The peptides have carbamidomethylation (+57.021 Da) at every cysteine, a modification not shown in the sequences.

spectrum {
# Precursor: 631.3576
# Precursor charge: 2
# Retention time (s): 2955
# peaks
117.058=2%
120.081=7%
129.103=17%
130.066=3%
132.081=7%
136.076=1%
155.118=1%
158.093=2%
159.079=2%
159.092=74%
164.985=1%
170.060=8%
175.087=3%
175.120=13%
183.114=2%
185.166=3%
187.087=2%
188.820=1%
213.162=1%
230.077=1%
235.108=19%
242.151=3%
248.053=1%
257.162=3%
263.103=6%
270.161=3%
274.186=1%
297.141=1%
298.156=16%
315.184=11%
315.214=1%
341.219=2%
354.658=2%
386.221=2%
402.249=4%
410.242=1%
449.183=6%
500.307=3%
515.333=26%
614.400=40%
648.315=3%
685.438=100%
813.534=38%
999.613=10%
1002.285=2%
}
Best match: DFWKAVIQVR
Conf.: 99%
Chemical formula: C60H92N16O14; Calculated mass: 1260.6979 Da; Mass error: +2.2 ppm; Intensity explained: 83%; Cleavages seen: 8 of 9; From protein: 60S ribosomal export protein NMD3 (NMD3, Q96D46); Location: 151-160; Organism: Homo sapiens; Observed mass: 1260.701 Da
Ion assignments: 120.081 (imm(F)), 158.093 (y1-NH3+), 159.092 (imm(W)), 175.120 (y1+), 185.166 (VI-CO internal), 213.162 (VI internal), 235.108 (a2+), 242.151 (IQ internal), 257.162 (y2-NH3+), 263.103 (b2+), 274.186 (y2+), 315.184 (WK internal), 341.219 (VIQ internal), 386.221 (WKA internal), 402.249 (y3+), 449.183 (b3+), 500.307 (y8++), 515.333 (y4+), 614.400 (y5+), 648.315 (b5+), 685.438 (y6+), 813.534 (y7+), 999.613 (y8+)

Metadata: Biological source: Homo sapiens. Proteins were digested with trypsin. Fragmentation technique: HCD.